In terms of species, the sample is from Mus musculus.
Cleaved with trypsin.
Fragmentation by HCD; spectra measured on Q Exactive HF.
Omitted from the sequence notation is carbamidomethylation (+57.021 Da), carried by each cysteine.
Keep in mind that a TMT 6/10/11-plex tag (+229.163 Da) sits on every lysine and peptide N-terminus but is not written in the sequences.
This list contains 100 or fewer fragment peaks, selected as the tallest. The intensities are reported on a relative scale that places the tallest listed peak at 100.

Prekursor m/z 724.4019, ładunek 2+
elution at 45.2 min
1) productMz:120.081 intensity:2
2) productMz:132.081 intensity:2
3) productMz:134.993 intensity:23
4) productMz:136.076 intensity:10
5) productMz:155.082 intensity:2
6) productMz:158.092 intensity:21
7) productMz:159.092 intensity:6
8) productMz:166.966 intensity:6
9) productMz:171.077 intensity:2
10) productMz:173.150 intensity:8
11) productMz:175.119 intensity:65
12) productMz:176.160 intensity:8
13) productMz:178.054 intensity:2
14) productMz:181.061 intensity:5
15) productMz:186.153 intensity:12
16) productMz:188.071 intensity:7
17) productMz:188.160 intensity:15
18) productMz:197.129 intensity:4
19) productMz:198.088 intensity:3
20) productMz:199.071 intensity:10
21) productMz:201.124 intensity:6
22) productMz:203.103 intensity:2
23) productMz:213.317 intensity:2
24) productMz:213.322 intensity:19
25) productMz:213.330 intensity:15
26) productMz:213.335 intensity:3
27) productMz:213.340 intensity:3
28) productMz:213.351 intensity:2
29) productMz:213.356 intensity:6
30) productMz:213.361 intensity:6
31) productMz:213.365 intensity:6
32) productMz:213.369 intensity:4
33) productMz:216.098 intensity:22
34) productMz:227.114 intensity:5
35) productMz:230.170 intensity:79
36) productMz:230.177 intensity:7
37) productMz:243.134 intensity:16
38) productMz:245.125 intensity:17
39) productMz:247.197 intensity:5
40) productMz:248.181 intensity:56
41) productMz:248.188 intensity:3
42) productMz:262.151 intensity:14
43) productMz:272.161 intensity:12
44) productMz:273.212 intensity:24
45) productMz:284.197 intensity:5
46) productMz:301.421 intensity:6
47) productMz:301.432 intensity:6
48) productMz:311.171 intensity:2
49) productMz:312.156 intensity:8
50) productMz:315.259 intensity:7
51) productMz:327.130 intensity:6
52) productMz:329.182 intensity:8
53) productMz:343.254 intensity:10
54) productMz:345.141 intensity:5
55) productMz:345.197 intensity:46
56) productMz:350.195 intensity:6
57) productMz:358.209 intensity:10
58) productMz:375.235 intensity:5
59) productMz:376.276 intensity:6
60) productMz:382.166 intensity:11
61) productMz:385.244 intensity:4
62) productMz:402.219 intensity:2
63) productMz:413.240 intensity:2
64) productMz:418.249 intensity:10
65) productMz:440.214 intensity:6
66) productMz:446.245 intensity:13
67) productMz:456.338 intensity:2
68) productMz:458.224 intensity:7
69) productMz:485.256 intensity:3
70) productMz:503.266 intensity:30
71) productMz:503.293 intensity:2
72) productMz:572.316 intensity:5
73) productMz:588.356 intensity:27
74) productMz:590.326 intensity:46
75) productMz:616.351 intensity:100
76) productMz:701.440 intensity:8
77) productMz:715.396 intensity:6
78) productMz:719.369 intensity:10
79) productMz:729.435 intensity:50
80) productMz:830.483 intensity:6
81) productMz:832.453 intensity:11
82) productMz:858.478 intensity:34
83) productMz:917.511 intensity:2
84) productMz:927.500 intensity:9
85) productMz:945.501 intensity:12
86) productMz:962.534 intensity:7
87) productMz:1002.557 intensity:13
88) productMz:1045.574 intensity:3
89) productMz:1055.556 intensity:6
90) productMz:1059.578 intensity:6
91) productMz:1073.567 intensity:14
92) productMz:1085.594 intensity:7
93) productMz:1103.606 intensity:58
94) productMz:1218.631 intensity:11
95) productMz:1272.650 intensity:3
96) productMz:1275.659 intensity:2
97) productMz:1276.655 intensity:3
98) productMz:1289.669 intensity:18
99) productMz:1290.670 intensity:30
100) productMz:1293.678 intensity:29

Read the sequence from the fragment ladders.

Charge 2+ and m/z 724.4019 put the neutral mass of the precursor at 1446.789 Da.

Reading from the C-terminal end, the y series starts at water plus a proton (19.018):
y1 175.119: +156.101 = R
y2 262.151: +87.032 = S
y3 375.235: +113.084 = L/I
y4 503.293: +128.058 = Q
y5 590.326: +87.033 = S
y6 719.369: +129.043 = E
y7 832.453: +113.084 = L/I
y9 1002.557: +170.104 = a gap consistent with A + V, or G + L/I
y10 1103.606: +101.049 = T
From the last y ion up to MH+: 344.19 = a mass that would fit D, after taking off the terminal +229.16

We read the b series from the N-terminus, starting from a proton (1.007):
b1 345.197: +344.190 = a mass that would fit D, after taking off the terminal +229.16
b2 446.245: +101.048 = T
b3 503.266: +57.021 = G
b4 616.351: +113.085 = L/I
b5 729.435: +113.084 = L/I
b6 858.478: +129.043 = E
b7 945.501: +87.023 = S
b8 1073.567: +128.066 = Q
Difference between MH+ less water and the last b ion: 356.22 = a stretch that the mass alone does not identify

Together the steps give {344.190}TGLLESQLSR, with each open stretch written as its mass. Each L may be isoleucine.

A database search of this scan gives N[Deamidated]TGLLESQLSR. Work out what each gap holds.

344.190 = [TMT6plex]-N[Deamidated] (calculated 344.190)
The whole peptide comes to 1446.788 Da, against 1446.789 measured.

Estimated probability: 99%
Interpreted peaks:
ion	m/z
y1 +R	175.119
y2 +S	262.151
y3 +L	375.235
y4 +Q	503.293
y5 +S	590.326
y6 +E	719.369
y7 +L	832.453
y9 +GL	1002.557
y10 +T	1103.606
b1 +N[Deamidated]	345.197
b2 +T	446.245
b3 +G	503.266
b4 +L	616.351
b5 +L	729.435
b6 +E	858.478
b7 +S	945.501
b8 +Q	1073.567
y1-NH3	158.092
y2-NH3	245.125
y3-NH3	358.209
y5-H2O	572.316
y10-H2O	1085.594
b3-H2O	485.256
b7-H2O	927.500
b8-H2O	1055.556
a2	418.249
a4	588.356
a5	701.440
a6	830.483
a7	917.511
a8	1045.574
prec-H2O²⁺	715.396
SQ-H2O internal	198.088
LS internal	201.124
SQ internal	216.098
LE internal	243.134
TGL internal	272.161
GLL internal	284.197
SQL-H2O internal	311.171
ESQ-H2O internal	327.130
SQL internal	329.182
ESQ internal	345.141
TGLL internal	385.244
GLLE internal	413.240
LESQ internal	458.224
tag ion	230.170